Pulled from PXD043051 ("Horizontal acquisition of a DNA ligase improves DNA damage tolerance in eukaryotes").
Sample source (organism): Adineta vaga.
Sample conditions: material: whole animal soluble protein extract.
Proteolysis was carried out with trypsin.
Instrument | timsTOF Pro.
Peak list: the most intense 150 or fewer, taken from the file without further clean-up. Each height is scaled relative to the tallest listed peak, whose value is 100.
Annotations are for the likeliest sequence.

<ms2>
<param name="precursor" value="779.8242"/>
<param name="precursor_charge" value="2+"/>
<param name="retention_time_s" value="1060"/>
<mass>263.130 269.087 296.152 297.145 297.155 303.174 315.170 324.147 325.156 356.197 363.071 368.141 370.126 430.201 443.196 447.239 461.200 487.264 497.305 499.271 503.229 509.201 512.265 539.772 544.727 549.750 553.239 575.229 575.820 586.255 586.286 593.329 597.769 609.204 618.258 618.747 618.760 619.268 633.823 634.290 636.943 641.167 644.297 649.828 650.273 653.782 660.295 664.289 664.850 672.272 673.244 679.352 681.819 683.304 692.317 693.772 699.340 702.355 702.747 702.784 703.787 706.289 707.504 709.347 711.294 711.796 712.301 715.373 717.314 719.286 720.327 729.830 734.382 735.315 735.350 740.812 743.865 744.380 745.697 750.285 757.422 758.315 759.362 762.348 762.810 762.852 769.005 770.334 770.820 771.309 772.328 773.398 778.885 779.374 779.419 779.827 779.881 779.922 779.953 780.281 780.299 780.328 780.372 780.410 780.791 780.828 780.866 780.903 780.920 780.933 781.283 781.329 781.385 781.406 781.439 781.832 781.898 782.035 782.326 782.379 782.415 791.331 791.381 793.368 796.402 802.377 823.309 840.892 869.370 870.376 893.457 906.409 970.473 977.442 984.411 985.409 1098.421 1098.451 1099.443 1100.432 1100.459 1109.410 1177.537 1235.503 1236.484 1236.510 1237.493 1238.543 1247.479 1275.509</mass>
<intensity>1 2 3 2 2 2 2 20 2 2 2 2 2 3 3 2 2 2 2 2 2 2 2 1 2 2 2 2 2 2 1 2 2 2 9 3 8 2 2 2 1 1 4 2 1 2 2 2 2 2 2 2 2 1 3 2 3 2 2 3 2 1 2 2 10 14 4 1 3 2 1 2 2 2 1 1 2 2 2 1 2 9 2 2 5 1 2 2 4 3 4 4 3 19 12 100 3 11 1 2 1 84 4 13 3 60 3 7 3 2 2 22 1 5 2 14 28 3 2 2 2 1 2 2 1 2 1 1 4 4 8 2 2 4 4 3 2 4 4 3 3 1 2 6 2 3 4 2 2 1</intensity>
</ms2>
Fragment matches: 779.83: parent++ | 324.15: b2 | 711.80: y10++ isotope | 711.29: y10++ | 618.26: y9++ | 618.76: y9++ isotope | 1235.50: y9 | 870.38: y6 isotope | 770.82: parent-H2O++ | 984.41: y7 | 869.37: y6 | 1098.45: y8 | 712.30: y10++ 2nd isotope | 692.32: y5-NH3 | 1236.51: y9 isotope | 443.20: b3-H2O | 296.15: a2 | 771.31: parent-NH3++ | 985.41: y7 isotope | 702.78: y10-NH3++ | 461.20: b3 | 303.17: y2 | 672.27: b5-H2O | 673.24: b5-NH3 | 709.35: y5
Possible identities:
#1 HWHNDC[Carbamidomethyl]FVC[Carbamidomethyl]QR (99%)
Formula: C66H91N23O18S2
Monoisotopic mass: 1557.6354 Da
Precursor error: -1.0 ppm
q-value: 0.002
Precursor neutral mass: 1557.634 Da
Residues the ladder does not order: F7-C9, Q10-R11